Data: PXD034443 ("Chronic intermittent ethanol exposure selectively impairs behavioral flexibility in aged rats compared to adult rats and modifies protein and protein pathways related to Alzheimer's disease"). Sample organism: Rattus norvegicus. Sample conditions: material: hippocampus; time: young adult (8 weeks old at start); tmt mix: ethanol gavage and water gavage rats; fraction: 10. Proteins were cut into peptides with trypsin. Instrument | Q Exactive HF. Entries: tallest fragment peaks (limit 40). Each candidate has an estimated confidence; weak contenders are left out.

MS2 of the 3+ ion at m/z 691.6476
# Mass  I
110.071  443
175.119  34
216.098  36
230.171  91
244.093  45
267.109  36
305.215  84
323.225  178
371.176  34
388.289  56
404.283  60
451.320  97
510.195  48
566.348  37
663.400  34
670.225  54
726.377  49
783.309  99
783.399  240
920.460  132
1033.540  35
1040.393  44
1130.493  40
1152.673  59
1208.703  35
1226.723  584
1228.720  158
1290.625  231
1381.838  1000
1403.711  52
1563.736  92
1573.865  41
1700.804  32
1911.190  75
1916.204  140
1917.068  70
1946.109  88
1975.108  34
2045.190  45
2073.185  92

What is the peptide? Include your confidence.
NEEHC(cam)LPC(cam)LHGC(cam)DK(tmtpro) (0.99)

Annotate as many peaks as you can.
mz,ion
451.320,y1
566.348,y2
726.377,y3
783.399,y4
920.460,y5
1033.540,y6
1290.625,y8
1403.711,y9
1563.736,y10
1700.804,y11
244.093,b2
510.195,b4
670.225,b5
783.309,b6
1040.393,b8
216.098,a2
371.176,internal C(cam)LP
110.071,H immonium
305.215,cleaved tag

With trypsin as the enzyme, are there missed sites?
No.

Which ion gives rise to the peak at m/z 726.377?
m/z: 726.377 | Ion: y3 | Description: the last 3 residues (CDK), charge 1+